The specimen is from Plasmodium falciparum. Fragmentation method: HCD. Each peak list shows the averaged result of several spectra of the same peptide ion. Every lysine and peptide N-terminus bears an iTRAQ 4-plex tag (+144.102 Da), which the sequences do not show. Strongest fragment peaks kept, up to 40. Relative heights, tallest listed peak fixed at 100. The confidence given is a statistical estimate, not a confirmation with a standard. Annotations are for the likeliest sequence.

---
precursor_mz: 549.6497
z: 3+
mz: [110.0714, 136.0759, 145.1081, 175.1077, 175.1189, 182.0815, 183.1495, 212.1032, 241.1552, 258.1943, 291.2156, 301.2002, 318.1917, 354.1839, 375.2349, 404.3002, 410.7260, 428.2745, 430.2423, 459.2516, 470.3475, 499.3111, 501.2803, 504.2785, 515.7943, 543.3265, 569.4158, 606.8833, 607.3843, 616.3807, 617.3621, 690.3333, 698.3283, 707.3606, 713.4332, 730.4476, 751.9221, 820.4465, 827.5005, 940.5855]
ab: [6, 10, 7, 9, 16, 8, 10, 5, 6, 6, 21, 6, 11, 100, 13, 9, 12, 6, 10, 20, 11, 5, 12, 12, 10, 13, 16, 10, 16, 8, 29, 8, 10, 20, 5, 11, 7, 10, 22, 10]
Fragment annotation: 175.1189 [y1] | 375.2349 [y3] | 504.2785 [y4] | 617.3621 [y5] | 730.4476 [y6] | 827.5005 [y7] | 940.5855 [y8] | 707.3606 [b5] | 354.1839 [b5 2+] | 820.4465 [b6] | 410.7260 [b6 2+] | 459.2516 [b7 2+] | 515.7943 [b8 2+] | 690.3333 [b5-NH3] | 145.1081 [tag ion]
Candidates, best first:
1. GSRFDIPILESLR | 0.99
Modifications: only the fixed ones; Molecular formula: C71[13C]3H123N20[15N]O21